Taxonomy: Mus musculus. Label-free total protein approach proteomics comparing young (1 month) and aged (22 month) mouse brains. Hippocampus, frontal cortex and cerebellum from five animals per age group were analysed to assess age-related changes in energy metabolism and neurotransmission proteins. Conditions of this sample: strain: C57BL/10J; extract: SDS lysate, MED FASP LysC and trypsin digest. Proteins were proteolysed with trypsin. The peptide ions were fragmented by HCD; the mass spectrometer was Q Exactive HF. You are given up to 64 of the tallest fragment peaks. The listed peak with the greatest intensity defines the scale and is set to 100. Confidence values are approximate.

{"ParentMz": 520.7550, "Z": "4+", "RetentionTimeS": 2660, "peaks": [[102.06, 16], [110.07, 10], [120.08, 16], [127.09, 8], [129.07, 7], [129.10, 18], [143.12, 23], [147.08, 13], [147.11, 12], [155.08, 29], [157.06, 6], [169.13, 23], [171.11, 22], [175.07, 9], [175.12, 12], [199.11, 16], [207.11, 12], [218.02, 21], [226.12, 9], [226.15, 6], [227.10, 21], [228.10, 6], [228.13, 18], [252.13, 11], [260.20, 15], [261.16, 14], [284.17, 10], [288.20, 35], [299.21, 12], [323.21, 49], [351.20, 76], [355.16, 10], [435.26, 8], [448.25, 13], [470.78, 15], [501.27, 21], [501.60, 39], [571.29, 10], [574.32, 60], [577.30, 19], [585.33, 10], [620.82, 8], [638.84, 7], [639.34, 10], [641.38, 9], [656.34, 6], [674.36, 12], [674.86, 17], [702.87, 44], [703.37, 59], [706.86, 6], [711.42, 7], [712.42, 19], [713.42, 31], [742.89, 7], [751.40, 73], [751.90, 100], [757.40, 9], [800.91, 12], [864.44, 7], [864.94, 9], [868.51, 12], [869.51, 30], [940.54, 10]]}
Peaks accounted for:
147.11,y1
284.17,y2
571.29,y9++
620.82,y10++
656.34,y11++
706.86,y12++
800.91,y14++
175.07,b2
129.10,y1-H2O
157.06,b2-H2O
228.10,b3-H2O
147.08,a2
110.07,immonium H
120.08,immonium F
Rank 1: SSASFSTTAVSARYGHWHK
Probability: 90%
Mods: none | Calculated mass: 2078.9922 Da | Precursor error: -0.6 ppm | Explained intensity: 11% | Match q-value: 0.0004 | From protein: Syntaxin-binding protein 1 (Stxbp1, O08599) | Organism: Mus musculus | Neutral mass: 2078.991 Da | Order taken from the database: A3-F5, S6-T7, S11-W17